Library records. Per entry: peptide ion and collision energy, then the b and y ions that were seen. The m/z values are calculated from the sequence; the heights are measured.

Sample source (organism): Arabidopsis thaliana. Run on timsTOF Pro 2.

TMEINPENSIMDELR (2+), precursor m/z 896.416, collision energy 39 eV
#1 362.14(100%) [b3]
#2 475.22(57%) [b4]
#3 532.27(77%) [y4]
#4 589.27(80%) [b5]
#5 663.31(66%) [y5]
#6 776.40(54%) [y6]
#7 863.43(46%) [y7]
#8 929.40(61%) [b8]
#9 977.47(42%) [y8]
#10 1106.51(47%) [y9]
#11 1203.57(54%) [y10]
#12 1317.61(99%) [y11]

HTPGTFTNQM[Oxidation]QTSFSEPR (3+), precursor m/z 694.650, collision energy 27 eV
#1 239.11(60%) [b2]
#2 272.17(43%) [y2]
#3 401.21(32%) [y3]
#4 476.23(70%) [y8(2+)]
#5 488.25(90%) [y4]
#6 494.24(18%) [b5]
#7 549.75(83%) [y9(2+)]
#8 566.25(92%) [b10(2+)]
#9 635.31(54%) [y5]
#10 641.30(60%) [b6]
#11 670.80(95%) [y11(2+)]
#12 680.80(76%) [b12(2+)]
#13 722.35(59%) [y6]
#14 724.32(10%) [b13(2+)]
#15 742.35(53%) [b7]
#16 823.39(54%) [y7]
#17 856.39(41%) [b8]
#18 951.45(47%) [y8]
#19 984.45(100%) [b9]
#20 1098.49(38%) [y9]
#21 1131.49(39%) [b10]

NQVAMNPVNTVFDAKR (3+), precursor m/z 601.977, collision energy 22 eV
#1 243.11(73%) [b2]
#2 342.18(79%) [b3]
#3 413.21(68%) [b4]
#4 573.82(52%) [y10(2+)]
#5 630.84(41%) [y11(2+)]
#6 636.35(50%) [y5]
#7 731.88(72%) [y13(2+)]
#8 781.41(100%) [y14(2+)]
#9 836.46(38%) [y7]
#10 854.42(46%) [b8]
#11 1049.57(19%) [y9]
#12 1146.63(35%) [y10]

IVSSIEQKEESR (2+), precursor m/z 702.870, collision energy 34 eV
#1 300.19(100%) [b3]
#2 776.39(50%) [y6]
#3 905.43(52%) [y7]
#4 1018.52(33%) [y8]
#5 1192.58(68%) [y10]
#6 1291.65(75%) [y11]

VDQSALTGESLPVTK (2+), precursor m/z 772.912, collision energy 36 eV
#1 347.23(100%) [y3]
#2 715.36(93%) [b7]
#3 772.38(78%) [b8]
#4 773.44(75%) [y7]
#5 830.46(37%) [y8]
#6 1115.63(43%) [y11]
#7 1202.66(23%) [y12]

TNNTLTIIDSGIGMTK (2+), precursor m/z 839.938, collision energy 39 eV
#1 379.20(91%) [y3]
#2 431.19(100%) [b4]
#3 436.22(46%) [y4]
#4 544.27(18%) [b5]
#5 549.31(76%) [y5]
#6 645.32(70%) [b6]
#7 693.36(69%) [y7]
#8 758.40(81%) [b7]
#9 808.39(82%) [y8]
#10 921.47(80%) [y9]
#11 1034.56(64%) [y10]
#12 1135.60(95%) [y11]
#13 1248.69(77%) [y12]
#14 1300.67(74%) [b13]
#15 1349.73(36%) [y13]

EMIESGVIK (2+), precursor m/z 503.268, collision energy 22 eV
#1 261.09(55%) [b2]
#2 416.29(37%) [y4]
#3 503.32(6%) [y5]
#4 632.36(70%) [y6]
#5 745.45(100%) [y7]

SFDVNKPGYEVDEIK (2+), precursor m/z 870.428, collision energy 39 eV
#1 235.11(71%) [b2]
#2 504.27(100%) [y4]
#3 603.33(76%) [y5]
#4 691.34(57%) [b6]
#5 732.38(31%) [y6]
#6 788.39(76%) [b7]
#7 1049.52(58%) [y9]
#8 1177.61(29%) [y10]
#9 1236.59(59%) [b11]
#10 1291.65(30%) [y11]
#11 1351.62(61%) [b12]

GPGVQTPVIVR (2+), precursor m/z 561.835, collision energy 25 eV
#1 274.19(68%) [y2]
#2 311.17(57%) [b4]
#3 439.23(78%) [b5]
#4 583.39(80%) [y5]
#5 684.44(53%) [y6]
#6 812.50(92%) [y7]
#7 849.48(51%) [b9]
#8 911.57(39%) [y8]
#9 968.59(100%) [y9]

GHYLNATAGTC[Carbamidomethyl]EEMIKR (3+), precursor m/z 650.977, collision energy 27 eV
#1 358.15(39%) [b3]
#2 471.24(59%) [b4]
#3 483.23(100%) [y7(2+)]
#4 533.75(68%) [y8(2+)]
#5 547.34(25%) [y4]
#6 562.27(97%) [y9(2+)]
#7 585.28(59%) [b5]
#8 597.78(72%) [y10(2+)]
#9 648.31(70%) [y11(2+)]
#10 656.32(64%) [b6]
#11 676.38(26%) [y5]
#12 683.83(49%) [y12(2+)]
#13 740.85(84%) [y13(2+)]
#14 757.36(15%) [b7]
#15 805.42(67%) [y6]
#16 878.92(63%) [y15(2+)]
#17 885.42(41%) [b9]
#18 965.45(55%) [y7]
#19 986.47(40%) [b10]
#20 1066.50(6%) [y8]
#21 1123.52(51%) [y9]
#22 1146.50(28%) [b11]
#23 1295.61(60%) [y11]

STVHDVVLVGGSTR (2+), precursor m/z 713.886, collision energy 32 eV
#1 477.24(77%) [y5]
#2 540.24(37%) [b5]
#3 576.31(53%) [y6]
#4 639.31(43%) [b6]
#5 689.39(70%) [y7]
#6 738.38(17%) [b7]
#7 788.46(51%) [y8]
#8 851.46(19%) [b8]
#9 887.53(26%) [y9]
#10 1002.56(100%) [y10]

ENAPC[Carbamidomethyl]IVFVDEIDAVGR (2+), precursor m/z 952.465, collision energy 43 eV
#1 572.21(73%) [b5]
#2 630.36(67%) [y6]
#3 685.30(99%) [b6]
#4 759.40(81%) [y7]
#5 784.37(57%) [b7]
#6 931.43(58%) [b8]
#7 973.49(40%) [y9]
#8 1120.56(100%) [y10]
#9 1219.63(37%) [y11]

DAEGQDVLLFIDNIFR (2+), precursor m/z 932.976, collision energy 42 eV
#1 501.19(100%) [b5]
#2 616.22(63%) [b6]
#3 664.34(30%) [y5]
#4 715.29(68%) [b7]
#5 777.43(70%) [y6]
#6 828.37(45%) [b8]
#7 924.49(66%) [y7]
#8 1037.58(43%) [y8]
#9 1150.66(79%) [y9]